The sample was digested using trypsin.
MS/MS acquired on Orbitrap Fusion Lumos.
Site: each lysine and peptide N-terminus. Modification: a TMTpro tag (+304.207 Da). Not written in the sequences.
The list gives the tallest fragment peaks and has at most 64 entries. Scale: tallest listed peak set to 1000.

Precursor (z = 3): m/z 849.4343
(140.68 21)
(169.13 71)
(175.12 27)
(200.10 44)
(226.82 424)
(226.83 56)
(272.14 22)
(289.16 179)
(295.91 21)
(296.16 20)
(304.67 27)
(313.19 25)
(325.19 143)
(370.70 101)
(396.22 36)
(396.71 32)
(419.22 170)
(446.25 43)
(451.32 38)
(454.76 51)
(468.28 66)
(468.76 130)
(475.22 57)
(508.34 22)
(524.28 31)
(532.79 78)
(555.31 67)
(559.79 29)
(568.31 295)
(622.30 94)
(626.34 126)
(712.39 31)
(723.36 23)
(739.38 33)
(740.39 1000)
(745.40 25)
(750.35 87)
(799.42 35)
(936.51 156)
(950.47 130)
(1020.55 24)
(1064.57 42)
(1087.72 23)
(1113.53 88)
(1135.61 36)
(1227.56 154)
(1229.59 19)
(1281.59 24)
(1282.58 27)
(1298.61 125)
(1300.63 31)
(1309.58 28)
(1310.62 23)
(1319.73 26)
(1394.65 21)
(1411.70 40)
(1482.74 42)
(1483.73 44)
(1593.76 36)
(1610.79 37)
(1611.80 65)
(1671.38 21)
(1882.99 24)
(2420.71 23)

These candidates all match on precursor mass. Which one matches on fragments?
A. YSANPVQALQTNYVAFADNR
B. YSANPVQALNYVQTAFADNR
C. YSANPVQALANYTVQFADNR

C

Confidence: firm
Assigned peaks: b4 at 740.39, y2 at 289.16, b6 at 936.51, y10 at 1227.56, PVQ internal at 325.19, y8 at 950.47, b3 at 626.34, y11 at 1298.61, y5 at 622.30, y9 at 1113.53, y6 at 750.35, b2 at 555.31, b1 at 468.28, y14 isotope at 1611.80, y4 at 475.22, QA internal at 200.10, y13 isotope at 1483.73, b7 at 1064.57, y13 at 1482.74, y12 at 1411.70, y14 at 1610.79, PVQA internal at 396.22, y14-NH3 at 1593.76, b8 at 1135.61, a4 at 712.39, y11-NH3 isotope at 1282.58, y1 at 175.12, b10 at 1319.73, QAL internal at 313.19, y11-NH3 at 1281.59, b4-NH3 at 723.36, y2-NH3 at 272.14